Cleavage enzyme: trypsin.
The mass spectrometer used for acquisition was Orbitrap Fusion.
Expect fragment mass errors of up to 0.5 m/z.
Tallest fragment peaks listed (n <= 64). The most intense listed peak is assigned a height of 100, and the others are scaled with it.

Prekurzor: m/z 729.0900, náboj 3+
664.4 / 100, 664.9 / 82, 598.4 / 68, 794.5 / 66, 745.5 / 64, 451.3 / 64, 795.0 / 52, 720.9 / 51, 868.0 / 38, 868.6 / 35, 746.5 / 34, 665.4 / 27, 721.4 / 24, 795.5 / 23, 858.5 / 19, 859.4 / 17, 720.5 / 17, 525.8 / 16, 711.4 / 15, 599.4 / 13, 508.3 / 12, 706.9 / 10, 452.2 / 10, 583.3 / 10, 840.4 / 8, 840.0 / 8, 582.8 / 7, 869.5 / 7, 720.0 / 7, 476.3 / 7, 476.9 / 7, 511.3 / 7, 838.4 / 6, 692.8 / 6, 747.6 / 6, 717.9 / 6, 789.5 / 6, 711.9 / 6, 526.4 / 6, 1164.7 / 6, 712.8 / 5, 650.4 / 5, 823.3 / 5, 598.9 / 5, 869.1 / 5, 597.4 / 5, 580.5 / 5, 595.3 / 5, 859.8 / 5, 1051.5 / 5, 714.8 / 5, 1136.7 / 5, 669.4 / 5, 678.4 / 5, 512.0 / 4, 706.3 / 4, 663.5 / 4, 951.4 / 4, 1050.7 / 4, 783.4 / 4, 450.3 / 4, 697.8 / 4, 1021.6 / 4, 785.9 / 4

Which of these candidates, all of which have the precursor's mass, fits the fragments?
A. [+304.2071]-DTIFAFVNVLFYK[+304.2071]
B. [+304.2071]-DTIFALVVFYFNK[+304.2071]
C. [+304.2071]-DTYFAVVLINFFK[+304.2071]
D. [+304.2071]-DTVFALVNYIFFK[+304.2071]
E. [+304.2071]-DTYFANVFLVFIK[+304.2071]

D
Matched b and y ions by option: 1 for A, 3 for B, 5 for C, 11 for D and 3 for E.

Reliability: 99%
Fragment ions: {"451.3": "y1", "452.2": "y1 isotope", "476.3": "b6^2", "525.8": "b7^2", "583.3": "b8^2", "598.4": "y2", "664.4": "b9^2", "720.9": "b10^2", "745.5": "y3", "746.5": "y3 isotope", "794.5": "b11^2", "838.4": "b5", "840.4": "y4-H2O", "858.5": "y4", "868.0": "b12^2", "951.4": "b6", "1021.6": "y5", "1050.7": "b7", "1164.7": "b8"}